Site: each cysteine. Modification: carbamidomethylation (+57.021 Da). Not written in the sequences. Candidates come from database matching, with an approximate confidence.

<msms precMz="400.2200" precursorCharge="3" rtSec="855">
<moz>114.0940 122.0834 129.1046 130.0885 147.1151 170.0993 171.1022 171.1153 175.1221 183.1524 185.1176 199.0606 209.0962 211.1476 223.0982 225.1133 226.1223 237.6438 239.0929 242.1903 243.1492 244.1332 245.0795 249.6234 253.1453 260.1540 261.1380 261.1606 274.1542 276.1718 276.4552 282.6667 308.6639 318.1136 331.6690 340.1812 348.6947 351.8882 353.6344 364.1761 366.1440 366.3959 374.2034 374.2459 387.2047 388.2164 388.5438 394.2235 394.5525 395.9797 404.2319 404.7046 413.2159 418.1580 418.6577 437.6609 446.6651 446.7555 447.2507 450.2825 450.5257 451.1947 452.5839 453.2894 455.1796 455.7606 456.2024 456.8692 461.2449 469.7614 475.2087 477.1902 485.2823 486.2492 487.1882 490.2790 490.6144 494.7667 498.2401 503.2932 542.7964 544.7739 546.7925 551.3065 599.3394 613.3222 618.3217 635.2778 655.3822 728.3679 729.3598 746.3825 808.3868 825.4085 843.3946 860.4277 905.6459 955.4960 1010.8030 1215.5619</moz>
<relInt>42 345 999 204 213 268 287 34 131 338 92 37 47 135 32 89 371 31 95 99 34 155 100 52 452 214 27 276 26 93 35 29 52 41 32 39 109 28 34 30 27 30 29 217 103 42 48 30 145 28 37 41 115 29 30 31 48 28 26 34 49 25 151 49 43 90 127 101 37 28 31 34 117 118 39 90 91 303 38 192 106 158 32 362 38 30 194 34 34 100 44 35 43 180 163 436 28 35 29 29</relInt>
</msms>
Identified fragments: 147.1151 y1 | 261.1606 y2 | 374.2459 y3 | 503.2932 y4 | 618.3217 y5 | 746.3825 y6 | 860.4277 y7 | 494.7667 y8(2+) | 551.3065 y9(2+) | 211.1476 b2 | 453.2894 b4 | 348.6947 b6(2+) | 413.2159 b7(2+) | 469.7614 b8(2+) | 129.1046 y1-18 | 130.0885 y1-17 | 243.1492 y2-18 | 244.1332 y2-17 | 485.2823 y4-18 | 728.3679 y6-18 | 729.3598 y6-17 | 843.3946 y7-17 | 486.2492 y8-17(2+) | 542.7964 y9-17(2+) | 282.6667 b5-17(2+) | 340.1812 b6-17(2+) | 808.3868 b7-17 | 404.7046 b7-17(2+) | 461.2449 b8-17(2+) | 183.1524 a2 | 394.2235 precursor-18(3+) | 394.5525 precursor-17(3+) | 487.1882 int NQDE
Call: PLKNQDEINK (99%)
Modifications: none; Chemical formula: C51H87N15O18; Precursor error: +2.3 ppm; Explained intensity: 51%; Protein match: Protein TFG (TFG, Q92734); Location: 170-179; Organism: Homo sapiens; Neutral mass: 1197.638 Da; Order not fixed by the main ion series: none

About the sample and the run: Source organism: Homo sapiens. Fragmented using HCD.